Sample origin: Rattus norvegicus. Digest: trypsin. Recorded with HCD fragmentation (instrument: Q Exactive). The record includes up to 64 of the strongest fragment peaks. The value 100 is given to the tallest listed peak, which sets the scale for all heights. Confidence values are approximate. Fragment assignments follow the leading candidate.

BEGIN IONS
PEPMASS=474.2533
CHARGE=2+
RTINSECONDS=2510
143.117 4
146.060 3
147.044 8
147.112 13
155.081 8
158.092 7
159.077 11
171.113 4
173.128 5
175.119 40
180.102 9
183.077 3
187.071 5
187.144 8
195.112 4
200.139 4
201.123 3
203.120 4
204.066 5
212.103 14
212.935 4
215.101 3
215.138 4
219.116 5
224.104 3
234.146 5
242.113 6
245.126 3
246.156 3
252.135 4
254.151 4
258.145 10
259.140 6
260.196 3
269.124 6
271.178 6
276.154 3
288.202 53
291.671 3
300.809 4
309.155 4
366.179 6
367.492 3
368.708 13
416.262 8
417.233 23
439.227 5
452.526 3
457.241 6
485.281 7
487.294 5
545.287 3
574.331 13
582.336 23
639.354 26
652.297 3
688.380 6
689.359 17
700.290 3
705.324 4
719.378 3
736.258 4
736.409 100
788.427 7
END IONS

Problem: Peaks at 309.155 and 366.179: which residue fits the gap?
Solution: The step is 57.024; glycine (G) has residue mass 57.021 and matches it.

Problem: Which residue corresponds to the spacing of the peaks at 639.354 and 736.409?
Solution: Subtraction gives 97.055, which matches the residue mass of proline (P) (97.053).

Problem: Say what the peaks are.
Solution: 175.12 (y1), 485.28 (y4), 582.34 (y5), 291.67 (y5++), 639.35 (y6), 736.41 (y7), 368.71 (y7++), 417.23 (y8++), 212.10 (b3), 309.16 (b4), 366.18 (b5), 158.09 (y1-NH3), 719.38 (y7-NH3), 155.08 (int GP), 195.11 (int PP), 252.14 (int GPP)

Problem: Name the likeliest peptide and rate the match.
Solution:
1) GGPPGPPVNR (90%)

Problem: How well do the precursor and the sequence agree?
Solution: The m/z should be 474.2565 in theory, so the error is -6.8 ppm.